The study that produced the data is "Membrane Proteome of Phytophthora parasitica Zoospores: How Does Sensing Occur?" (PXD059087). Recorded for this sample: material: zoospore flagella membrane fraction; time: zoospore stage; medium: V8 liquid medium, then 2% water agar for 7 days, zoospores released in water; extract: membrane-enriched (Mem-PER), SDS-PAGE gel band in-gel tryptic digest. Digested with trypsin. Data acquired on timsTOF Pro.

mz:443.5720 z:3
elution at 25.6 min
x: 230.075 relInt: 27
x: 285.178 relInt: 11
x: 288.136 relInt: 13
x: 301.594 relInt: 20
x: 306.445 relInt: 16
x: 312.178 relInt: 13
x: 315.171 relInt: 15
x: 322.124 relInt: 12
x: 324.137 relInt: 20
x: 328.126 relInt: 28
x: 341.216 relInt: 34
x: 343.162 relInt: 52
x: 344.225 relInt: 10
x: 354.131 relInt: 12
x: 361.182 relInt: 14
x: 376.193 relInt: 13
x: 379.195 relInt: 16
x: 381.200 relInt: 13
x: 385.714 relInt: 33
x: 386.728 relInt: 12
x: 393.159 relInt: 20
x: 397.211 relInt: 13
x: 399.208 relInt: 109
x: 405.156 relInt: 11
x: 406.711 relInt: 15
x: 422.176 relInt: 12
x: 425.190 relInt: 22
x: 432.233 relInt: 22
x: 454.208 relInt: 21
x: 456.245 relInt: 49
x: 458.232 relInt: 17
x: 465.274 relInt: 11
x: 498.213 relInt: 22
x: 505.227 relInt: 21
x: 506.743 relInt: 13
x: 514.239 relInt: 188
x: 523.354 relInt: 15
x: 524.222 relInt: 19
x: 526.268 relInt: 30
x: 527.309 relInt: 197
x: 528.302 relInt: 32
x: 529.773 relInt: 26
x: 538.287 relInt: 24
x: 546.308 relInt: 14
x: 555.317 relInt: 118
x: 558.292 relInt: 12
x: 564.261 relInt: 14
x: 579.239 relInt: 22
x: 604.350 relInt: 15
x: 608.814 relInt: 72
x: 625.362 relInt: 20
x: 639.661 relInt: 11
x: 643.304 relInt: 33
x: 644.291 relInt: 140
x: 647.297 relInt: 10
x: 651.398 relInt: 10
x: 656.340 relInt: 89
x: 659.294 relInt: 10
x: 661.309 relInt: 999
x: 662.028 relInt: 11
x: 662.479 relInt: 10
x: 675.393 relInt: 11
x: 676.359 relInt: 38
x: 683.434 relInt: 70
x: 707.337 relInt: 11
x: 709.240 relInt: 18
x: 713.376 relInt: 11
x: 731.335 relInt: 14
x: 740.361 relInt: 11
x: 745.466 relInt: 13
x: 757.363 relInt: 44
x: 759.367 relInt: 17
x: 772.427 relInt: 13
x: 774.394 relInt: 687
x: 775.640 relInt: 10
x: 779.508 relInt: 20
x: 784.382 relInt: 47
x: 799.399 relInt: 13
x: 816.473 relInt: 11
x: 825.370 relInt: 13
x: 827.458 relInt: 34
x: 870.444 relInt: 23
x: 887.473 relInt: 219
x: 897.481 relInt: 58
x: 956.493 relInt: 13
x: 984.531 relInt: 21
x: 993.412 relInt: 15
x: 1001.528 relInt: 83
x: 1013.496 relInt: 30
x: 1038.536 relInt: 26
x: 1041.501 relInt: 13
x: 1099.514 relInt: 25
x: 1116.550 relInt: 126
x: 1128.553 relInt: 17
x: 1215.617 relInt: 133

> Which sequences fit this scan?
IVDNLLFDSHR
Match confidence: 0.99

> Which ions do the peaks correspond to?
312.178 y2 | 343.162 internal DNL | 381.200 y3-H2O | 399.208 y3 | 456.245 internal DNLL | 514.239 y4 | 538.287 b5-NH3 | 555.317 b5 | 643.304 y5-H2O | 661.309 y5 | 757.363 y6-NH3 | 774.394 y6 | 870.444 y7-NH3 | 887.473 y7 | 1001.528 y8 | 1099.514 y9-NH3 | 1116.550 y9 | 1215.617 y10

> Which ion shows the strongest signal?
The signal at m/z 661.309 is annotated y5: the last 5 residues (FDSHR), charge 1+.

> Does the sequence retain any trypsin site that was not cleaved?
Missed cleavages: none.